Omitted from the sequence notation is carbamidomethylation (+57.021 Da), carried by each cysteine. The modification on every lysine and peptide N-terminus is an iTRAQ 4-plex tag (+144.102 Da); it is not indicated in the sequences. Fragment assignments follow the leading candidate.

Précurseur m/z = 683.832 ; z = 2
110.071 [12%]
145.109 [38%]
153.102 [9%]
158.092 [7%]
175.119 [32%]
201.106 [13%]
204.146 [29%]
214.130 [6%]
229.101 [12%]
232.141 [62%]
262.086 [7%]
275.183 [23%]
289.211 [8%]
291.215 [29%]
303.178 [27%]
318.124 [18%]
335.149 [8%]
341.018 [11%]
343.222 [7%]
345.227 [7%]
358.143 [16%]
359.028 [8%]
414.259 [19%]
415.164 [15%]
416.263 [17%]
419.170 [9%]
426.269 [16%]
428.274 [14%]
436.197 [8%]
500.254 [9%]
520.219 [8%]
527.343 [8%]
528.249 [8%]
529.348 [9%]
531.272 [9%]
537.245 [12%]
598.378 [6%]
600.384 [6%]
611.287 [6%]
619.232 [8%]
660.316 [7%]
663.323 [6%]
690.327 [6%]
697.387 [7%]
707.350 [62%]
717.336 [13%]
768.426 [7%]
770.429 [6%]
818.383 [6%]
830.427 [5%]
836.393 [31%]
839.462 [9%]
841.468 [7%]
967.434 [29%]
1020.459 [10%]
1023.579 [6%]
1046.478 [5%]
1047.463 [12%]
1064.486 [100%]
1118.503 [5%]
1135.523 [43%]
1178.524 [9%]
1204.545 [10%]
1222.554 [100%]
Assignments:
145.11  cleaved tag
158.09  y1-NH3
175.12  y1
201.11  internal PM-CO
204.15  a1
229.10  internal PM
232.14  b1
262.09  internal TC
275.18  a2
303.18  b2
318.12  y2-NH3
335.15  y2
358.14  internal PME
415.16  internal PMEG
419.17  y3-NH3
436.20  y3
520.22  y4-NH3
528.25  internal PMEGL
531.27  b4
537.25  y4
660.32  b5
690.33  y6-NH3
707.35  y6
717.34  b6
818.38  y7-H2O
830.43  b7
836.39  y7
967.43  y8
1046.48  y9-H2O
1047.46  y9-NH3
1064.49  y9
1118.50  y10-NH3
1135.52  y10
Call: SAPMEGLTTCR
Confidence: almost certain
Next best: nothing close
Modifications: only the fixed ones
Theoretical neutral mass: 1365.6503 Da
Intensity explained: 64%
Bonds covered: 10 of 10
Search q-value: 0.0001
Protein: Stabilizer of axonemal microtubules 1 (Saxo1, B1AXP3)
Residues: 64-74
Protein's organism: Mus musculus
Residues the ladder does not order: none

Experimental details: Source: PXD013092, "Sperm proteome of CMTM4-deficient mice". The sample material stems from Mus musculus. Proteins were cut into peptides with trypsin. Instrument used: Q Exactive.